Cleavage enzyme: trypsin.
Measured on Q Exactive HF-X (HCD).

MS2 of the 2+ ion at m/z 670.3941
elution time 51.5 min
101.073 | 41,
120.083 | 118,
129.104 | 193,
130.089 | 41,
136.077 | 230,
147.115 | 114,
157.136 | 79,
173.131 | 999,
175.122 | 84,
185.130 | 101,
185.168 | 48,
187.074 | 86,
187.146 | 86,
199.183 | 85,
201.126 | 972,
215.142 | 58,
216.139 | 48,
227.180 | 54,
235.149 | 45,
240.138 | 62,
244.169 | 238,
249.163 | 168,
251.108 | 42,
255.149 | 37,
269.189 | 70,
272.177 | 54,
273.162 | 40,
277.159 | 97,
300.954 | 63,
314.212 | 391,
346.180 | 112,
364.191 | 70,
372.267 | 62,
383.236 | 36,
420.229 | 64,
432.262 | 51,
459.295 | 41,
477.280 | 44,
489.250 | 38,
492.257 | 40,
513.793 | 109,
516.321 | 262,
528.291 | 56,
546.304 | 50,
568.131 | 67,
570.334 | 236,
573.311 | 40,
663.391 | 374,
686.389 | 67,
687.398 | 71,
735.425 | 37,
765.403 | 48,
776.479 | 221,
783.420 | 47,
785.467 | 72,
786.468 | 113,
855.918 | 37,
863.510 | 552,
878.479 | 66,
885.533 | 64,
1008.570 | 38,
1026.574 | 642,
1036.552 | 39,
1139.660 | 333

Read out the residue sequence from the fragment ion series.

The precursor at m/z 670.3941, charge 2+, has a neutral mass of 1338.774 Da.

From the C-terminus, the y series, with water plus one proton (19.018) as its origin:
y1 147.115: +128.097 = K
y2 244.169: +97.054 = P
y3 372.267: +128.098 = K
y4 459.295: +87.028 = S
y5 516.321: +57.026 = G
y6 663.391: +147.070 = F
y7 776.479: +113.088 = L/I
y8 863.510: +87.031 = S
y9 1026.574: +163.064 = Y
y10 1139.660: +113.086 = L/I
MH+ exceeds the last y ion by 200.12, corresponding to possibly L/I + S, or T + V

For the b series, read from the N-terminus and start from a proton (1.007):
b2 201.126: +200.119 = possibly L/I + S, or T + V
b3 314.212: +113.086 = L/I
b4 477.280: +163.068 = Y

Result: <200.119>LYSLFGSKPK, incomplete where a mass is shown. Any L could be I.

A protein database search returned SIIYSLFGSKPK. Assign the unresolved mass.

The gap of 200.119 is SI, calculated 200.116.
Whole peptide: calculated 1338.755 Da, measured 1338.774.

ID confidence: high
Fragment assignments:
147.12,y1
244.17,y2
372.27,y3
459.30,y4
516.32,y5
663.39,y6
776.48,y7
863.51,y8
432.26,y8^2+
1026.57,y9
513.79,y9^2+
1139.66,y10
570.33,y10^2+
201.13,b2
314.21,b3
477.28,b4
129.10,y1-H2O
130.09,y1-NH3
1008.57,y9-H2O
546.30,b5-H2O
173.13,a2
199.18,int II-CO
216.14,int SK
227.18,int II
249.16,int IY-CO
251.11,int YS
255.15,int GSK-H2O
273.16,int GSK
277.16,int IY
346.18,int IYS-H2O
364.19,int IYS
420.23,int FGSK
120.08,immonium F
136.08,immonium Y